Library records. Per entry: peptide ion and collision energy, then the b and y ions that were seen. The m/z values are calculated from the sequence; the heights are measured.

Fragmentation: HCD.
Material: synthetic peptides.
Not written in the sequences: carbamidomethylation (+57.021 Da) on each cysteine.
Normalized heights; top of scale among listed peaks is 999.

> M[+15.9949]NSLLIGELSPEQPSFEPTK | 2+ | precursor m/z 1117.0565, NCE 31
147.1128 58 y1
248.1605 22 y2
262.0856 609 b2
345.2133 469 y3
349.1176 449 b3
462.2017 593 b4
474.2558 108 y4
575.2858 600 b5
621.3243 72 y5
688.3698 172 b6
708.3563 23 y6
745.3913 47 b7
805.4091 999 y7
874.4339 107 b8
933.4677 116 y8
987.5179 63 b9
1062.5103 41 y9
1074.5499 48 b10
1159.5630 739 y10
1246.5950 561 y11
1359.6791 319 y12
1428.7039 27 b13
1488.7217 108 y13
1545.7432 878 y14
1658.8271 353 y15
1771.9113 108 y16

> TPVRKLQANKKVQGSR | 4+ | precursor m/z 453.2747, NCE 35
175.1190 110 y1
199.1077 34 b2
262.1510 38 y2
273.6534 35 y5++
319.1725 289 y3
337.7008 114 y6++
348.2318 44 b6++
372.5475 30 y10+++
401.7483 98 y7++
422.2664 103 b11+++
447.2310 458 y4
455.2892 94 b12+++
458.7698 99 y8++
494.2883 258 y9++
504.9742 90 y13+++
537.9970 367 y14+++
546.2994 415 y5
558.3176 77 y10++
568.8486 58 b10++
570.3480 999 y15+++
582.3722 139 b5
674.3944 195 y6

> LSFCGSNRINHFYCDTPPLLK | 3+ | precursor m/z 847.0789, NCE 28
147.1128 710 y1
201.1234 693 b2
260.1969 535 y2
470.3337 243 y4
567.3865 605 y5
643.8066 920 b11++
668.4341 762 y6
695.8448 199 y11++
717.3408 929 b12++
798.8724 450 b13++
878.8878 230 b14++
936.4012 763 b15++
943.4918 581 y8
944.4803 347 y15++
986.9250 810 b16++
1016.5071 688 y17++
1035.4514 289 b17++
1096.5225 699 y18++
1106.5551 999 y9
1140.5199 620 b19++
1149.5470 471 b10
1170.0566 265 y19++
1197.0619 323 b20++
1213.5726 369 y20++
1253.6234 415 y10
1286.6058 230 b11

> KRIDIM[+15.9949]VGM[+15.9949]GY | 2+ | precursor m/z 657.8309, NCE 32
182.0812 783 y1
239.1026 728 y2
285.2033 153 b2
386.1380 523 y3
387.2206 310 b6++
398.2874 64 b3
436.7548 148 b7++
443.1595 259 y4
465.2655 521 b8++
513.3143 999 b4
538.7832 281 b9++
542.2279 253 y5
567.2939 165 b10++
689.2633 65 y6
773.4338 878 b6
872.5023 673 b7
929.5237 696 b8
1076.5591 160 b9
1133.5806 94 b10